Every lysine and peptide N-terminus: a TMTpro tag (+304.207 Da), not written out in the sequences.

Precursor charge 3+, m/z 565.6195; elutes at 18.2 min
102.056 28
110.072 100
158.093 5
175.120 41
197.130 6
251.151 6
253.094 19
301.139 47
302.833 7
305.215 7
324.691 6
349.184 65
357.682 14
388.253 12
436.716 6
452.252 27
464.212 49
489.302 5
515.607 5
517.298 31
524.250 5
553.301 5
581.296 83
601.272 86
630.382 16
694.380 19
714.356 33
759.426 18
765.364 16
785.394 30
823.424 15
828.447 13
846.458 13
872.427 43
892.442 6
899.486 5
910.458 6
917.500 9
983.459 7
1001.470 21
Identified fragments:
175.120	y1 +R
349.184	y3 +SS
464.212	y4 +D
601.272	y5 +H
301.139	y5²⁺
714.356	y6 +L
357.682	y6²⁺
785.394	y7 +A
872.427	y8 +S
436.716	y8²⁺
1001.470	y9 +E
452.252	b1 +M(+15.99)
581.296	b2 +E
694.380	b3 +L
823.424	b4 +E
910.458	b5 +S
158.093	y1-NH3
983.459	y9-H2O
517.298	b2-CH4SO
630.382	b3-CH4SO
759.426	b4-CH4SO
846.458	b5-CH4SO
892.442	b5-H2O
917.500	b6-CH4SO
553.301	a2
251.151	internal LH
253.094	internal HD
102.056	imm E
110.072	imm H
305.215	cleaved tag
Call: M(+15.99)ELESALHDSSR, near certain
PTMs: oxidation on M1 | Precursor error: +5.9 ppm | Matched intensity: 91% | Bond coverage: 10 of 11 | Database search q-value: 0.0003 | Neutral mass: 1693.837 Da | Order not fixed by the main ion series: none

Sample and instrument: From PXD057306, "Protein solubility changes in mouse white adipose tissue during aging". The biological source of the sample is Mus musculus. The study examines how protein solubility (the insoluble proteome) changes in mouse white adipose tissue with aging. Soluble and insoluble tissue fractions were labeled with 18-plex TMT, pooled into one mix, and analyzed as a series of basic pH reverse phase fractions. Experimental condition: run type: fraction series; material: white adipose tissue; fraction: basic pH reverse phase fraction 19. The protein sample was treated with trypsin for digestion. Which instrument and fragmentation? Q Exactive HF and HCD.